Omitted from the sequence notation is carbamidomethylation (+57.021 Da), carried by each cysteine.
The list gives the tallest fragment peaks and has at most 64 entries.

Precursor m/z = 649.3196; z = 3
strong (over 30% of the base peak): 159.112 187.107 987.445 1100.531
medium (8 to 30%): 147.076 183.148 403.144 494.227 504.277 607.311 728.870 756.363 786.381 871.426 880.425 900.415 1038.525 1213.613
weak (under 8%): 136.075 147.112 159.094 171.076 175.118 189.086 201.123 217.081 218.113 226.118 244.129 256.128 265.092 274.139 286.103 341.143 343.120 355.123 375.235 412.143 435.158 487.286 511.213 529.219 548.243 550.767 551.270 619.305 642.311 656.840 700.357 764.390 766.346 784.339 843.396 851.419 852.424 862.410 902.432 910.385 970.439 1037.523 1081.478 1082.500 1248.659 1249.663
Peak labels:
y1	175.118
y3	375.235
y4	504.277
y5	619.305
y6	756.363
y7	843.396
y8	900.415
y9	987.445
y9 2+	494.227
y10	1100.531
y10 2+	550.767
y11	1213.613
y11 2+	607.311
y12 2+	656.840
y13 2+	700.357
y14 2+	728.870
y15 2+	786.381
y17 2+	880.425
b2	187.107
b3	274.139
y4-NH3 2+	244.129
y17-H2O 2+	871.426
b3-H2O	256.128
b6-H2O	529.219
a2	159.112
internal-ST-H2O	171.076
internal-ST	189.086
internal-LS	201.123
internal-TD	217.081
y10 2+ isotope	551.270
Assignment: SVSTDGSVLLSGSHDETVR
Est. probability: 99%
Mods: none | Formula: C79H132N24O33 | Monoisotopic mass: 1944.9389 Da | Intensity explained: 68% | Protein's organism: Homo sapiens

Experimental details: The sample material stems from Homo sapiens. Recorded for this sample: strain: K562; treatment: none (nuclear proteome); extract: nuclear extract, FASP digest; method: label-free, UPS2 spike-in. Fragmentation: HCD.